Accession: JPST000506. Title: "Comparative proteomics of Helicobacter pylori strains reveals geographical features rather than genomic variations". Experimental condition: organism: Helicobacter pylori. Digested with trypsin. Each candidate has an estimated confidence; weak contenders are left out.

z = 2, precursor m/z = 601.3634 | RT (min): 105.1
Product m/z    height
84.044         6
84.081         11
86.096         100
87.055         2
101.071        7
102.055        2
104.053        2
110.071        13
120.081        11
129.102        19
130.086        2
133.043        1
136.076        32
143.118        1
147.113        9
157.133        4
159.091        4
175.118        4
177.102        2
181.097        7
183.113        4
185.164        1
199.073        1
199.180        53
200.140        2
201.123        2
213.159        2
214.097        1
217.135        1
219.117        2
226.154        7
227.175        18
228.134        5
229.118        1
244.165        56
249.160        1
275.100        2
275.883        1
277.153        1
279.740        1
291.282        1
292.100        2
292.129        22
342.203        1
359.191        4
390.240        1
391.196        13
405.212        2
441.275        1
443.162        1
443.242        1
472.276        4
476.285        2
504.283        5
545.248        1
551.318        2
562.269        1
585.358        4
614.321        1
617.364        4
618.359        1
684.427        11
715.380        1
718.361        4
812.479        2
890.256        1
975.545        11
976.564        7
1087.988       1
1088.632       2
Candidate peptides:
1. LIYQVILDPK (prob. 99%)
Modifications: none; Chemical formula: C58H96N12O15; Error: +0.4 ppm; Matched intensity: 81%; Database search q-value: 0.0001; Measured neutral mass: 1200.712 Da
Matched peaks: 86.096 is Imm-L/I, 244.165 is y2, 199.180 is a2, 136.076 is Imm-Y, 292.129 is int. YQ, 129.102 is y1-H2O, 227.175 is b2, 391.196 is int. YQV, 84.081 is Imm-K-NH3, 975.545 is y8, 684.427 is y6, 147.113 is y1, 101.071 is Imm-Q, 226.154 is y2-H2O, 84.044 is Imm-Q-NH3, 504.283 is int. IYQV, 228.134 is int. QV, 617.364 is b5, 472.276 is y4, 585.358 is y5, 359.191 is y3, 213.159 is int. VI, 130.086 is y1-NH3, 405.212 is int. IYQ, 201.123 is int. LD-CO, 812.479 is y7, 200.140 is int. QV-CO, 1088.632 is y9, 249.160 is int. IY-CO, 185.164 is int. VI-CO, 390.240 is b3, 277.153 is int. IY, 229.118 is int. LD, 342.203 is int. ILD